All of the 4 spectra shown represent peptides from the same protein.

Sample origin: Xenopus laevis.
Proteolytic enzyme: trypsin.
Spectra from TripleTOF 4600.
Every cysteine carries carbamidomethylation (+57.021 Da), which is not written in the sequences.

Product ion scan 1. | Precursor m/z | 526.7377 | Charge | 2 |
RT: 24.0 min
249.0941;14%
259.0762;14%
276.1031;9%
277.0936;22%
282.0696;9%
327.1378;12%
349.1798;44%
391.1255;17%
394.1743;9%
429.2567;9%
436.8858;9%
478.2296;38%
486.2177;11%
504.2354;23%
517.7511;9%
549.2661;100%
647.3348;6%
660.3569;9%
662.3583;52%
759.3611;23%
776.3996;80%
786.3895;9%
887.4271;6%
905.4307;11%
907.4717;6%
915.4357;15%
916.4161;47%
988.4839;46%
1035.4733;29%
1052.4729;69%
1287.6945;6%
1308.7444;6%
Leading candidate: M[Oxidation]ENLAESSR
ID confidence: 99%
Could also be: nothing close
Fragment matches: 549.2661 = y5; 776.3996 = y7; 1052.4729 = precursor; 662.3583 = y6; 349.1798 = y3; 478.2296 = y4; 759.3611 = y7-NH3; 391.1255 = b3; 249.0941 = a2; 259.0762 = b2-H2O; 905.4307 = y8; 887.4271 = y8-H2O

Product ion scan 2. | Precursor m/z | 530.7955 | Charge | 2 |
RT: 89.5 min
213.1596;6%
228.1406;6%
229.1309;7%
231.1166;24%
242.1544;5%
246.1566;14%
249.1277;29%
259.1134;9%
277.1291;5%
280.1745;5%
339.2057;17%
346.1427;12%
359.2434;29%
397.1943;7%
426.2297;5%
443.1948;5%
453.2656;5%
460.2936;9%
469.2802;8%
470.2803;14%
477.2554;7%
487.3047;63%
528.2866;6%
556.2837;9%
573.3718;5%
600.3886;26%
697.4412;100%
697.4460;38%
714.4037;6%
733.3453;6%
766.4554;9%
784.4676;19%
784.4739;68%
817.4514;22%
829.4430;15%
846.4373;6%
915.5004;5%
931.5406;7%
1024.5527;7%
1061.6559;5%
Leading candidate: EFSPIQIAR
ID confidence: 99%
Could also be: nothing close
Fragment matches: 697.4412 = y6; 487.3047 = y4; 249.1277 = a2; 359.2434 = y3; 600.3886 = y5; 784.4676 = y7; 339.2057 = int PIQ; 246.1566 = y2; 470.2803 = y4-NH3; 346.1427 = b3-H2O; 259.1134 = b2-H2O; 556.2837 = b5-H2O; 766.4554 = y7-H2O; 931.5406 = y8; 229.1309 = y2-NH3; 443.1948 = b4-H2O

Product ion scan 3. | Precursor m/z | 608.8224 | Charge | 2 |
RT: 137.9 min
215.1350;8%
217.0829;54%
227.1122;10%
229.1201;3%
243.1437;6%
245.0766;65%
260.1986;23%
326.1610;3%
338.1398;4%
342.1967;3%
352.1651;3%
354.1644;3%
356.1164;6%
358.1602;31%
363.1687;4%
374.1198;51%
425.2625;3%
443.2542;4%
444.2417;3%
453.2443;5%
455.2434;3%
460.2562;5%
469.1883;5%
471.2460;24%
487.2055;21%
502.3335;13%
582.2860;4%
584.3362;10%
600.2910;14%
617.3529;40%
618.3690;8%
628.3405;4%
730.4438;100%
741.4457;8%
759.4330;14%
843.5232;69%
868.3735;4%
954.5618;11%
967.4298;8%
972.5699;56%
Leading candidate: DEEIIDEILK
ID confidence: 99%
Could also be: nothing close
Fragment matches: 730.4438 = y6; 843.5232 = y7; 245.0766 = b2; 972.5699 = y8; 217.0829 = a2; 374.1198 = b3; 617.3529 = y5; 358.1602 = int IDE; 471.2460 = int EIID; 260.1986 = y2; 487.2055 = b4; 600.2910 = b5; 502.3335 = y4; 954.5618 = y8-H2O; 356.1164 = b3-H2O; 469.1883 = b4-H2O; 582.2860 = b5-H2O; 229.1201 = int ID

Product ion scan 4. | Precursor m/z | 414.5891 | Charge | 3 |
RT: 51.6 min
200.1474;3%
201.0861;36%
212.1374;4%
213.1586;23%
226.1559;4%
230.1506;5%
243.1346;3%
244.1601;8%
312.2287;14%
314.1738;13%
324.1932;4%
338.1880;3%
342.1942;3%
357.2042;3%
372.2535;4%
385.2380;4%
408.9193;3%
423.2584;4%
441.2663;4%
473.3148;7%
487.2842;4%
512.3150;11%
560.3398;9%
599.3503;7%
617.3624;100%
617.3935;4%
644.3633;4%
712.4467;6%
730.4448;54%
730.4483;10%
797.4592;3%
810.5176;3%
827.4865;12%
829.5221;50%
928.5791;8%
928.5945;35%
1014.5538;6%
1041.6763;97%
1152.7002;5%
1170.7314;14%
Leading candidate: AEIVVIGSTKPK
ID confidence: 99%
Could also be: nothing close
Fragment matches: 617.3624 = y6; 1041.6763 = y10; 730.4448 = y7; 829.5221 = y8; 201.0861 = b2; 213.1586 = int IV; 312.2287 = int IVV; 1170.7314 = y11; 314.1738 = b3; 512.3150 = b5; 560.3398 = y5; 928.5791 = y9; 599.3503 = y6-H2O; 473.3148 = y4; 712.4467 = y7-H2O; 1152.7002 = y11-H2O; 230.1506 = int TK; 226.1559 = y2-H2O; 372.2535 = y3; 243.1346 = int EI; 408.9193 = precursor-NH3^3

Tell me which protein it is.
Monofunctional C1-tetrahydrofolate synthase, mitochondrial (mthfd1l.L, A0A974CUW0).

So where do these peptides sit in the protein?
DEEIIDEILK (126-135), AEIVVIGSTKPK (252-263), MENLAESSR (309-317), EFSPIQIAR (513-521).

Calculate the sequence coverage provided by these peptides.
Residue count: 40 covered of 960 total (4%).